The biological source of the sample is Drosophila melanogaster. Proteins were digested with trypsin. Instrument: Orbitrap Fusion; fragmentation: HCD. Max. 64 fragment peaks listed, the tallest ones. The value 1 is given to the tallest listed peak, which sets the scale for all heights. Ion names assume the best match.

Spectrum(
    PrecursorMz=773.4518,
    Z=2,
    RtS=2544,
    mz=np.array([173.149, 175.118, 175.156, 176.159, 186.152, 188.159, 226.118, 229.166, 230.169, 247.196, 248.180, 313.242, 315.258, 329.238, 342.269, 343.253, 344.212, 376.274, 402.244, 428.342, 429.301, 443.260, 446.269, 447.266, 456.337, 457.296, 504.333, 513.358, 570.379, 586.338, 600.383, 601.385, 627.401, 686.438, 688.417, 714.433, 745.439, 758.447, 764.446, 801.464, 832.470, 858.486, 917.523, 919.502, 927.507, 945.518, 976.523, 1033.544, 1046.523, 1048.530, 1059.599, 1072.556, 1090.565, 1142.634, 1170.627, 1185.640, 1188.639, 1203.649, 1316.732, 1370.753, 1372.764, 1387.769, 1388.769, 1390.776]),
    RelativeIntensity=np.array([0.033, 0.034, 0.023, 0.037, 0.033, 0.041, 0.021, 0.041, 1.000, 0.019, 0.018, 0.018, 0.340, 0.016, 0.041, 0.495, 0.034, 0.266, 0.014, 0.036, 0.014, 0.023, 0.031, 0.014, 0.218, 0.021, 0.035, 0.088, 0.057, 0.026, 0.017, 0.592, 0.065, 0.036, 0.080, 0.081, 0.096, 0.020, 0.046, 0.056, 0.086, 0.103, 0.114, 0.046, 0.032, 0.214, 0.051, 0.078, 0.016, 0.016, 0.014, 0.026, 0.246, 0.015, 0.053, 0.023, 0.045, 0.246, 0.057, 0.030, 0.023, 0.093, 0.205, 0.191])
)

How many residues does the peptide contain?
Length: 12 residues.

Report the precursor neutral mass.
Mass (neutral) 1544.889 Da, computed as (m/z − 1.00728) × 2.

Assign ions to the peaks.
y1 +K(tmt) at 376.27 | y2 +Q at 504.33 | y3 +P at 601.39 | y4 +S at 688.42 | y5 +G at 745.44 | y6 +S at 832.47 | y7 +S at 919.50 | y8 +G at 976.52 | y9 +G at 1033.54 | y10 +G at 1090.57 | y11 +L at 1203.65 | b1 +(tmt)-I at 343.25 | b2 +L at 456.34 | b3 +G at 513.36 | b4 +G at 570.38 | b5 +G at 627.40 | b6 +S at 714.43 | b7 +S at 801.46 | b8 +G at 858.49 | b9 +S at 945.52 | b11 +PQ at 1170.63 | y10-H2O at 1072.56 | y11-H2O at 1185.64 | b9-H2O at 927.51 | a1 at 315.26 | a2 at 428.34 | a6 at 686.44 | a9 at 917.52 | a11 at 1142.63 | parent-H2O^2+ at 764.45 | int(PQ) at 226.12 | tag ion at 230.17

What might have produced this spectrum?
  (tmt)-ILGGGSSGSPQK(tmt): confident, 99%

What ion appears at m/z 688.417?
m/z 688.417 is due to y4, that is, the last 4 residues (SPQK), charge 1+.